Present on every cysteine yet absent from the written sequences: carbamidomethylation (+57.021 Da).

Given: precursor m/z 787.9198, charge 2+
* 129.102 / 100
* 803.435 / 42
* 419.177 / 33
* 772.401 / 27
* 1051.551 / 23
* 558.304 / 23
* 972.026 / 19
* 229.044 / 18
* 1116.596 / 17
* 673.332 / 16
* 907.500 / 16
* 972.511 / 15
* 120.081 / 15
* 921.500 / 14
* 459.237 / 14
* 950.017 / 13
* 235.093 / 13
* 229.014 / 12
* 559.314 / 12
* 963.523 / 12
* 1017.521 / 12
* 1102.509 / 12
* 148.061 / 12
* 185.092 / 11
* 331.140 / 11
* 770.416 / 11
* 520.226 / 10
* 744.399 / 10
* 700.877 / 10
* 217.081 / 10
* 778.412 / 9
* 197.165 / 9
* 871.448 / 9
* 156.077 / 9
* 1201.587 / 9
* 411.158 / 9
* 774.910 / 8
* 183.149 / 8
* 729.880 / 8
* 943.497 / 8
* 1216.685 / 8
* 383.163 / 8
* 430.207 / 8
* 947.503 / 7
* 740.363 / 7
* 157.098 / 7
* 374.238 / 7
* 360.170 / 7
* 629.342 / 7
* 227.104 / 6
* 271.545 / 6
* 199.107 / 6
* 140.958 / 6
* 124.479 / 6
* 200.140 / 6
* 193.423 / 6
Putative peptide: KCAVVDVPFGGAKAGV 99%
Precursor error: -2.3 ppm | Precursor neutral mass: 1573.825 Da | Order not fixed by the main ion series: K1-A3, P8-F9, G10-A12, K13-A14, G15-V16
Fragment ions:
* 129.102 / 100 = unknown
* 803.435 / 42 = y9
* 419.177 / 33 = unknown
* 772.401 / 27 = b7
* 1051.551 / 23 = unknown
* 558.304 / 23 = b5
* 972.026 / 19 = unknown
* 229.044 / 18 = unknown
* 1116.596 / 17 = y12
* 673.332 / 16 = b6
* 907.500 / 16 = unknown
* 972.511 / 15 = unknown
* 120.081 / 15 = F immonium
* 921.500 / 14 = unknown
* 459.237 / 14 = b4
* 950.017 / 13 = unknown
* 235.093 / 13 = unknown
* 229.014 / 12 = unknown
* 559.314 / 12 = y7
* 963.523 / 12 = unknown
* 1017.521 / 12 = y11
* 1102.509 / 12 = unknown
* 148.061 / 12 = unknown
* 185.092 / 11 = unknown
* 331.140 / 11 = int. CAV
* 770.416 / 11 = unknown
* 520.226 / 10 = unknown
* 744.399 / 10 = a7
* 700.877 / 10 = b14++
* 217.081 / 10 = unknown
* 778.412 / 9 = unknown
* 197.165 / 9 = unknown
* 871.448 / 9 = unknown
* 156.077 / 9 = unknown
* 1201.587 / 9 = b12
* 411.158 / 9 = unknown
* 774.910 / 8 = unknown
* 183.149 / 8 = unknown
* 729.880 / 8 = unknown
* 943.497 / 8 = unknown
* 1216.685 / 8 = unknown
* 383.163 / 8 = unknown
* 430.207 / 8 = int. CAVV
* 947.503 / 7 = unknown
* 740.363 / 7 = unknown
* 157.098 / 7 = y2-H2O
* 374.238 / 7 = y4
* 360.170 / 7 = b3
* 629.342 / 7 = unknown
* 227.104 / 6 = unknown
* 271.545 / 6 = unknown
* 199.107 / 6 = unknown
* 140.958 / 6 = unknown
* 124.479 / 6 = unknown
* 200.140 / 6 = unknown
* 193.423 / 6 = unknown

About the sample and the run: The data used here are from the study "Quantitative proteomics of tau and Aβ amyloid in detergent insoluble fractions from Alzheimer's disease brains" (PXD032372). Organism: Homo sapiens. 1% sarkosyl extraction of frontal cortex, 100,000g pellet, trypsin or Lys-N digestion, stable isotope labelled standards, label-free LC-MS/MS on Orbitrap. Sample details: material: frontal cortex; clinical group: Alzheimer's disease. The proteins were cleaved with Lys-N. Tandem mass spectra were obtained on Orbitrap Eclipse by means of HCD fragmentation.